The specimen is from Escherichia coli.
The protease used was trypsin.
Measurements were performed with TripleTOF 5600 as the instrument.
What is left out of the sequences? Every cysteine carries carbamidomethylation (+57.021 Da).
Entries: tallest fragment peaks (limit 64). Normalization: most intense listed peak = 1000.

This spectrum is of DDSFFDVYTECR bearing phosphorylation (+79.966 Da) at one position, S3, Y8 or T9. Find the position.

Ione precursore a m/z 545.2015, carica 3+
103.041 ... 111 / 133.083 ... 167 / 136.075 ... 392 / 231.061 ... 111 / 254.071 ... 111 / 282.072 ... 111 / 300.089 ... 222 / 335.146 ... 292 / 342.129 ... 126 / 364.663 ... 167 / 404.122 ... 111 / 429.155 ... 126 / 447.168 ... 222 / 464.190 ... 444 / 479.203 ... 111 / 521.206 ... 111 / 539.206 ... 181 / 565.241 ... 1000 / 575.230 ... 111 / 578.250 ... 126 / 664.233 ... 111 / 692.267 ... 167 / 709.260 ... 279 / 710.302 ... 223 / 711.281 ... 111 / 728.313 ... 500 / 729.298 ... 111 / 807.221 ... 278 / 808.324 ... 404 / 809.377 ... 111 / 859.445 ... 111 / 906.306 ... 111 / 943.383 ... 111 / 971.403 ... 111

site: S3 | peptide: DDS(+79.97)FFDVYTECR. ion(s): y5 at 728.313, b6 at 807.221 and b7 at 906.306 | fits: S3 | does not fit: Y8. ion(s): y4 at 565.241, y5 at 728.313 and b6 at 807.221 | fits: S3 | does not fit: T9.

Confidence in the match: confident, 99%
Ion assignments: y4 at 565.241, y5 at 728.313, y3 at 464.190, b7-H3PO4 at 808.324, Y immonium at 136.075, y2 at 335.146, b6-H3PO4 at 709.260, b6 at 807.221, y5-H2O at 710.302, y3-NH3 at 447.168, prec-H2O(3+) at 539.206, b2 at 231.061, y5-NH3 at 711.281, y6-H2O at 809.377, b7 at 906.306